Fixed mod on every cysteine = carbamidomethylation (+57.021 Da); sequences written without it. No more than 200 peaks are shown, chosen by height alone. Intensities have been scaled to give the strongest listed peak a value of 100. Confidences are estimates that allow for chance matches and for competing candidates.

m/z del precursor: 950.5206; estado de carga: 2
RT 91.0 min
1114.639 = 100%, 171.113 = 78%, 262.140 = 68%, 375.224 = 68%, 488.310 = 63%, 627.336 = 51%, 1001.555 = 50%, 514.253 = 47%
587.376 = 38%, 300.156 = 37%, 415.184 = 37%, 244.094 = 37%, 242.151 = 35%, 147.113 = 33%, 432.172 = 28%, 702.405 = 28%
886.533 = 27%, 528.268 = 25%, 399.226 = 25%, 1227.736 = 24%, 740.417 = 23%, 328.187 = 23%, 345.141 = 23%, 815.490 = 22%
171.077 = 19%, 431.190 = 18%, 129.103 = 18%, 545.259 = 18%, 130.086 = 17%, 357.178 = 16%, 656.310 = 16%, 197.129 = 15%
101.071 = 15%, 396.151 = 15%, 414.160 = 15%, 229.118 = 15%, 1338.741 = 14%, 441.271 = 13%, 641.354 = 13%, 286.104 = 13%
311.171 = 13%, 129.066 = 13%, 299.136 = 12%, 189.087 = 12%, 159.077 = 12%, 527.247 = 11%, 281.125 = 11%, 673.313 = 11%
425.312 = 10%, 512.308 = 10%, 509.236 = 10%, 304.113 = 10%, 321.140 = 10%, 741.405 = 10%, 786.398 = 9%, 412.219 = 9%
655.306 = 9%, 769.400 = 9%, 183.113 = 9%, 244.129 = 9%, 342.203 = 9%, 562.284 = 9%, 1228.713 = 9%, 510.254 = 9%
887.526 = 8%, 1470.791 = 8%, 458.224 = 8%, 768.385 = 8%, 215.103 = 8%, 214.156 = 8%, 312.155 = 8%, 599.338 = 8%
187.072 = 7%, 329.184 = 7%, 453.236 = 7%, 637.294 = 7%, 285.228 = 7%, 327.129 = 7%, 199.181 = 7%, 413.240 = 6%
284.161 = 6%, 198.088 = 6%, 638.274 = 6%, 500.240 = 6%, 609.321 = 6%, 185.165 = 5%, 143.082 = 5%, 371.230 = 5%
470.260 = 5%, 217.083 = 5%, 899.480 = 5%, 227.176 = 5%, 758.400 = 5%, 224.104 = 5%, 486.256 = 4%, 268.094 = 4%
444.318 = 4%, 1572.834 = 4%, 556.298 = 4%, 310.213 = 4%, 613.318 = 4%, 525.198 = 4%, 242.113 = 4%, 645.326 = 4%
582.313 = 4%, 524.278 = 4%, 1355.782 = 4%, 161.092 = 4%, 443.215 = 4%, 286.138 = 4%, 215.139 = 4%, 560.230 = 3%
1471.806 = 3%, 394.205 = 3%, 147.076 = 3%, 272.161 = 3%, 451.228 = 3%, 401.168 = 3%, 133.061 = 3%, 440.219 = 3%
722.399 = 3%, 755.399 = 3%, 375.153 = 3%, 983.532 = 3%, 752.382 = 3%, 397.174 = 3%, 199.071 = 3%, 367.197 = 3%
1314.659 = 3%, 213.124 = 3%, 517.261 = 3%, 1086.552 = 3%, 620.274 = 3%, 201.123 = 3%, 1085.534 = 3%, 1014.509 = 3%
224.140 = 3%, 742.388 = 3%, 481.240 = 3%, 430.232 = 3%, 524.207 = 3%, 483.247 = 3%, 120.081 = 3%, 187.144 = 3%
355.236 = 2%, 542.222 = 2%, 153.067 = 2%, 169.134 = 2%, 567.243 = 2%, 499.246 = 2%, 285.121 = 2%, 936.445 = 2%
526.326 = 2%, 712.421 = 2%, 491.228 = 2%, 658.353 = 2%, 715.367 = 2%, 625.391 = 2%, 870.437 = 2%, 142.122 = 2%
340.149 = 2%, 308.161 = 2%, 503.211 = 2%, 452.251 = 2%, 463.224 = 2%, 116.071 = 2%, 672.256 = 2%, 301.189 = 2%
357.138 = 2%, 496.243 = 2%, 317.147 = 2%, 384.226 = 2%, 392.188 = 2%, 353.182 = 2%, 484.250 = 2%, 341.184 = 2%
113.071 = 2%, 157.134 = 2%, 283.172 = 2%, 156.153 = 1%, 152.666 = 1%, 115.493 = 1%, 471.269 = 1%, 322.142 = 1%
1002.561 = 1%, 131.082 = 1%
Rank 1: IGASTDQILDALDVILDK
Reliability: near certain
Chemical formula: C83H142N20O30
Precursor mass error: +3.5 ppm
Explained intensity: 66%
Bonds covered: 16 of 17
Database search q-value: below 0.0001
Protein match: Chaperone protein ClpB (clpB, A0AA87TF51)
Protein positions: 53-70
Measured neutral mass: 1899.027 Da
Order not fixed by the main ion series: I1-G2
Peak identities:
147.113  y1 +K
262.140  y2 +D
375.224  y3 +L
488.310  y4 +I
587.376  y5 +V
702.405  y6 +D
815.490  y7 +L
886.533  y8 +A
1001.555  y9 +D
1114.639  y10 +L
1227.736  y11 +I
1355.782  y12 +Q
171.113  b2 +IG
242.151  b3 +A
329.184  b4 +S
430.232  b5 +T
545.259  b6 +D
673.313  b7 +Q
786.398  b8 +I
899.480  b9 +L
1014.509  b10 +D
129.103  y1-H2O
130.086  y1-NH3
244.129  y2-H2O
983.532  y9-H2O
1338.741  y12-NH3
224.140  b3-H2O
311.171  b4-H2O
412.219  b5-H2O
527.247  b6-H2O
655.306  b7-H2O
768.385  b8-H2O
214.156  a3
301.189  a4
517.261  a6
645.326  a7
129.066  int. GA
131.082  int. AS-CO
159.077  int. AS
161.092  int. ST-CO
171.077  int. ST-H2O
187.072  int. DA
189.087  int. ST
199.071  int. TD-H2O
199.181  int. IL-CO
201.123  int. LD-CO
215.103  int. DV
217.083  int. TD
227.176  int. IL
229.118  int. LD
244.094  int. DQ
286.104  int. STD-H2O
300.156  int. LDA
304.113  int. STD
317.147  int. GAST
327.129  int. TDQ-H2O
328.187  int. LDV
342.203  int. ILD
345.141  int. TDQ
355.236  int. QIL
357.178  int. DQI
375.153  int. ASTD
399.226  int. ALDV
413.240  int. ILDA
415.184  int. DALD
432.172  int. STDQ
441.271  int. LDVI
458.224  int. TDQI
470.260  int. DQIL
101.071  immonium Q
1002.561  y9 M+1

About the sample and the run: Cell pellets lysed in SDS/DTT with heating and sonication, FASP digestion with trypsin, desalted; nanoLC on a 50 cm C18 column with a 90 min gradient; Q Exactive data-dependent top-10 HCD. Digested with trypsin. MS instrument: Q Exactive.